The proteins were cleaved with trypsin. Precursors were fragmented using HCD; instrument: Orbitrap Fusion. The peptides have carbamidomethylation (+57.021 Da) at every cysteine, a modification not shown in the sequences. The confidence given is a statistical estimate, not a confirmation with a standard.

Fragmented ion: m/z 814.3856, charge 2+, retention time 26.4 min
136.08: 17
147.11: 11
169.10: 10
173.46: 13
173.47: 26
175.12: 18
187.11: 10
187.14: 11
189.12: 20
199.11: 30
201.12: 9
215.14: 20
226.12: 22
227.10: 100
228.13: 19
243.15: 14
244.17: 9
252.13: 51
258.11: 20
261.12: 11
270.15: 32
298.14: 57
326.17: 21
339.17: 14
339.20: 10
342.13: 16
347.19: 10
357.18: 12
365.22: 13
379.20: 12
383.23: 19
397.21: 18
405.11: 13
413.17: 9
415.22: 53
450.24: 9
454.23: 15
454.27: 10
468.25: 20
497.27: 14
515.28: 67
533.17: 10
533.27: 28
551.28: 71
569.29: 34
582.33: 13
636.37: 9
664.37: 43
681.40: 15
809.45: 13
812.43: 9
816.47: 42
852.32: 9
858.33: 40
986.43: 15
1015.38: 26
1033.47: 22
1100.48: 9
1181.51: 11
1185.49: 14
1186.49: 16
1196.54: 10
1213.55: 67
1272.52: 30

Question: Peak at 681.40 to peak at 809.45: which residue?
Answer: The gap amounts to 128.05; the matching residue is glutamine (Q) at residue mass 128.06.

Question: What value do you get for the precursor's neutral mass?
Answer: Using (m/z − 1.00728) × 2, the mass is 1626.757 Da.

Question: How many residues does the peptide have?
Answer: Peptide length = 14 residues.

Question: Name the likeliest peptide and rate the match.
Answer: INKPEVQCEDPEAV 99%

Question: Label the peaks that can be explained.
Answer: y2+ at 189.12, b2+ at 228.13, PEA internal at 298.14, PEV internal at 326.17, EVQ-H2O internal at 339.17, b3-NH3+ at 339.20, EDP internal at 342.13, EVQ internal at 357.18, y4-H2O+ at 397.21, CED internal at 405.11, DPEA internal at 413.17, y4+ at 415.22, PEVQ internal at 454.23, KPEV internal at 454.27, QCED internal at 533.17, b5+ at 582.33, b6-NH3+ at 664.37, b6+ at 681.40, b7+ at 809.45, b10+ at 1213.55

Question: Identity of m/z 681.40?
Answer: Ion: b6+. m/z: 681.40. Corresponds to the first 6 residues (INKPEV), charge 1+.

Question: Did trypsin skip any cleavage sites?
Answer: It has none.

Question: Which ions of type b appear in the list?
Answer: b2, b5, b6, b7 and b10.

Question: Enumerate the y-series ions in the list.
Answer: y2 and y4.